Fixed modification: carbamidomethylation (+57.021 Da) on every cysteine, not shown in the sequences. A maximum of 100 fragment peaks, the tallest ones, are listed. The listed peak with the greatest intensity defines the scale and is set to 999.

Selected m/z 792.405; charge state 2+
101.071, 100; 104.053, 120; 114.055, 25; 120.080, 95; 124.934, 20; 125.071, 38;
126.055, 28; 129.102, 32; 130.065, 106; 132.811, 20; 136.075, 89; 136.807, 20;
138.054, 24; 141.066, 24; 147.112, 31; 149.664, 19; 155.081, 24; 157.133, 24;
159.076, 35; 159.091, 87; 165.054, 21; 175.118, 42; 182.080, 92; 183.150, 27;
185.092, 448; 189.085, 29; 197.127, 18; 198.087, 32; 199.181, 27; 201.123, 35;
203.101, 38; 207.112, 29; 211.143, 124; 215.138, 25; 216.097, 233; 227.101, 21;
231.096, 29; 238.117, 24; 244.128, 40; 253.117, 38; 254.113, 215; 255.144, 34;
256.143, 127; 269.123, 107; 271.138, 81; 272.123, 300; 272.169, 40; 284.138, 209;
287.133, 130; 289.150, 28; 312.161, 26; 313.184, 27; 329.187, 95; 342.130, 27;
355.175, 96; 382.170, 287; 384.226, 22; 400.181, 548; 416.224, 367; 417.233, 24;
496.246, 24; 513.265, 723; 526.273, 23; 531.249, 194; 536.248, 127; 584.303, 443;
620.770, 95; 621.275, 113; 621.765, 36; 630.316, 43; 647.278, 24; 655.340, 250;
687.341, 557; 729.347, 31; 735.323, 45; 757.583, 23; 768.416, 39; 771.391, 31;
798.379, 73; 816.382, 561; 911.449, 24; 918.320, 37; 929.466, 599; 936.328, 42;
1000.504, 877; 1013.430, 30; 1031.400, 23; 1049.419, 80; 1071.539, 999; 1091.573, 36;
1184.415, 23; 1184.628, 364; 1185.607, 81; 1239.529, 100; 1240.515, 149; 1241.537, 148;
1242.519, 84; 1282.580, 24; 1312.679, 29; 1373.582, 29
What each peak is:
y1 +R 175.118
y2 +P 272.169
y4 +SG 416.224
y5 +D 531.249
y6 +V 630.316
y7 +G 687.341
y8 +E 816.382
y9 +L 929.466
y10 +A 1000.504
y11 +A 1071.539
y12 +L 1184.628
y13 +Q 1312.679
b1 +(+42.01)-A 114.055
b2 +A 185.092
b3 +S 272.123
b4 +Q 400.181
b5 +L 513.265
b6 +A 584.303
b7 +A 655.340
b8 +L 768.416
y2-NH3 255.144
y8-H2O 798.379
y9-H2O 911.449
b3-H2O 254.113
b4-H2O 382.170
a3 244.128
int AS-H2O 141.066
int GP 155.081
int AS 159.076
int SQ-H2O 198.087
int SQ 216.097
int ASQ-H2O 269.123
int ASQ 287.133
int QLA 313.184
int QLAA 384.226
imm Q 101.071
First choice: (+42.01)-AASQLAALEGVDSGPR, probability 0.99
Bonds covered: 14 of 15
Protein: Protein FAM83E (FAM83E, Q2M2I3)
Position in protein: 2-17
Taxon: Homo sapiens
Stretches of unproven order: S13-G14

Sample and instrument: Species sampled: Homo sapiens. The sample: fraction: 02. Proteins were digested with trypsin. Fragment ions were generated by HCD.